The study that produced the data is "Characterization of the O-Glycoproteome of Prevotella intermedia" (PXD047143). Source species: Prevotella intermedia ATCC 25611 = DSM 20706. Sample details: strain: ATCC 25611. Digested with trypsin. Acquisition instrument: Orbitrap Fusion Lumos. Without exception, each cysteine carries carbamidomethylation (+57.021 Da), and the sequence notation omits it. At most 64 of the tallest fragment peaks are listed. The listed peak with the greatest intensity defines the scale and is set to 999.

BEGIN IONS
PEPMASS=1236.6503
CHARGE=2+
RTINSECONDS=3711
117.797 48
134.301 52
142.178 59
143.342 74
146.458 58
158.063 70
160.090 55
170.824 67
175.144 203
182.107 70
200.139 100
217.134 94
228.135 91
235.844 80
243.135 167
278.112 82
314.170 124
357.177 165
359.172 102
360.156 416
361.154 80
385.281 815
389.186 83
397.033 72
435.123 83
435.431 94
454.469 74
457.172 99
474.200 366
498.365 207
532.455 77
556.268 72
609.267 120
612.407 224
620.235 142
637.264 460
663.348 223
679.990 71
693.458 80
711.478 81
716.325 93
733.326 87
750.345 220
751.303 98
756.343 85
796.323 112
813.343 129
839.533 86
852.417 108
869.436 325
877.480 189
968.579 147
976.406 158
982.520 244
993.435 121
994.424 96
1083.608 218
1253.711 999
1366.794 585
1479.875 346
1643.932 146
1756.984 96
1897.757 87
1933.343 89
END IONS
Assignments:
y_8+	839.53
y_9+	968.58
y_10+	1083.61
y_12+	1253.71
y_13+	1366.79
y_14+	1479.88
y_16+	1756.98
b_2+	243.14
b_3+	357.18
b_6+	716.33
b_8+	993.44
b_7-NH3+	813.34
b_8-NH3+	976.41
int(NPF)	359.17
int(PFD)	360.16
int(NPFD)	474.20
int(PFDNY)	637.26
int(PFDNYI)	750.35
First choice: LENPFDNYIIGLDEGVVNIPLK
Est. probability: 0.90
Calculated mass: 2471.2948 Da
Precursor error: -3.5 ppm
Matched intensity: 46%
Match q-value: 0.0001
Order not fixed by the main ion series: L1-E2, P4-D6, N7-Y8, G11-L12, G15-K22